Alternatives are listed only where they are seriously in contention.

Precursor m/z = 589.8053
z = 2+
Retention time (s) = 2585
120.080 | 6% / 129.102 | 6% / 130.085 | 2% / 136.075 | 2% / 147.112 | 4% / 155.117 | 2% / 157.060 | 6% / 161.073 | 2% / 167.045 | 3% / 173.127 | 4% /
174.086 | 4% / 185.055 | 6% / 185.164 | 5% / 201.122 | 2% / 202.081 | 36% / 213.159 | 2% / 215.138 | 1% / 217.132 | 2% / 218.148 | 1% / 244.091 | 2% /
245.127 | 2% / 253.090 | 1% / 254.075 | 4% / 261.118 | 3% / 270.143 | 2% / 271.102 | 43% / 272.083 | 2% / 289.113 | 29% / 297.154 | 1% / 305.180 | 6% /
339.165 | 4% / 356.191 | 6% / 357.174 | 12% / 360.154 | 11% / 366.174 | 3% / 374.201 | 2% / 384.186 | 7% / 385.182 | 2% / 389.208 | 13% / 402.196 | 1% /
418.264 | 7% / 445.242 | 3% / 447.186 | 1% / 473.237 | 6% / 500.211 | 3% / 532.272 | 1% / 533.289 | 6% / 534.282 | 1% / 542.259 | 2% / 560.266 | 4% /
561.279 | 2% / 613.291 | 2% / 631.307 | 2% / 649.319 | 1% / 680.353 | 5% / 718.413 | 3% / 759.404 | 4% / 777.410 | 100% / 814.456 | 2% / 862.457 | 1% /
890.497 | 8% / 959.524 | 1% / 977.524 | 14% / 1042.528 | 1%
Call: SNSLPFDLSAK
Chance of being right: 99%
PTMs: none
Calculated mass: 1177.5979 Da
Precursor error: -1.6 ppm
Backbone bonds with an ion: 9 of 10
Protein's organism: Caenorhabditis elegans
Observed mass: 1177.596 Da
Order taken from the database: S1-N2
Fragment assignments:
120.080: Imm-F
129.102: y1-H2O
130.085: y1-NH3
147.112: y1
174.086: a2
185.055: b2-NH3
201.122: y2-NH3
202.081: b2
217.132: internal PF-CO
218.148: y2
245.127: internal PF
261.118: a3
271.102: b3-H2O
272.083: b3-NH3
289.113: b3
305.180: y3
360.154: internal PFD
374.201: a4
384.186: b4-H2O
389.208: y7(2+)
402.196: b4
418.264: y4
445.242: internal SLPF
473.237: internal LPFD
533.289: y5
560.266: internal PFDLS
631.307: internal PFDLSA
680.353: y6
759.404: y7-H2O
777.410: y7
890.497: y8
977.524: y9

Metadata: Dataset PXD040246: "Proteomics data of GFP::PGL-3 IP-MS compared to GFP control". Source organism: Caenorhabditis elegans. The sample: material: embryos; treatment: heat stress (26 °C); extract: GFP-Trap immunoprecipitation. Proteins were digested with trypsin. Precursors were fragmented using HCD; instrument: Orbitrap Exploris 480.